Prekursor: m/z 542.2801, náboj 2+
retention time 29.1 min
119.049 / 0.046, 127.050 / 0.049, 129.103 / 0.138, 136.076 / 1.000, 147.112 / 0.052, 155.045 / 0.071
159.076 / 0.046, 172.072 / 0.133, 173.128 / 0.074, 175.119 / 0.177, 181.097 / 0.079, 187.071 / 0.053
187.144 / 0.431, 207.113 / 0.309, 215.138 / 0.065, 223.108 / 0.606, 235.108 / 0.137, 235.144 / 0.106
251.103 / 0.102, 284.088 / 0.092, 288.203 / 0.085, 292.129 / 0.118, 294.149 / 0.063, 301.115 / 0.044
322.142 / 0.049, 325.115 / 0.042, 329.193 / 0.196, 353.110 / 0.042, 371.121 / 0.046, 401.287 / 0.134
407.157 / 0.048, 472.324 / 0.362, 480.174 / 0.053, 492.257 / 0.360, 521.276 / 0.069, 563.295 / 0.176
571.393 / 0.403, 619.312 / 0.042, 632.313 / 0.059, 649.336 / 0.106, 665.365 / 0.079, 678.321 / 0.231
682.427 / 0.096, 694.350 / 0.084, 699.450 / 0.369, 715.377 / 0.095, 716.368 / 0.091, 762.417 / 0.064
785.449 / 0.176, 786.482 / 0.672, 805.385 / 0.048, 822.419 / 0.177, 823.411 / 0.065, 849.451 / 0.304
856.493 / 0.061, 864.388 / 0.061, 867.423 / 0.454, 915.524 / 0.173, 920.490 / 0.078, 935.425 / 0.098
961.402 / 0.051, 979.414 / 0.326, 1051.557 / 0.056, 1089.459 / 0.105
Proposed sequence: YASLQNIM[+15.9949]K, probability 99%
Chemical formula: C47H78N12O15S
Bond coverage: 7 of 8
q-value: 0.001
Protein match: Probable electron transfer flavoprotein subunit beta (CAALFM_CR09510CA, A0A1D8PTZ6)
Location: 202-210
Species: Candida albicans
Order not shown by the fragments: N6-I7
Annotated peaks: 147.112 = y1; 294.149 = y2; 521.276 = y4; 649.336 = y5; 762.417 = y6; 849.451 = y7; 920.490 = y8; 235.108 = b2; 322.142 = b3; 129.103 = y1-H2O; 632.313 = y5-NH3; 785.449 = y7-CH4SO; 856.493 = y8-CH4SO; 207.113 = a2; 136.076 = imm Y

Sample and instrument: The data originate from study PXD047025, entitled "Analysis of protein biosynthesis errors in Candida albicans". Sample origin: Candida albicans. Sample details: strain: T0; genotype: wild type; material: cells; medium: YPD; time: exponential phase (OD 1.0-1.5). The proteins were cleaved with trypsin. The instrument in this experiment was Q Exactive.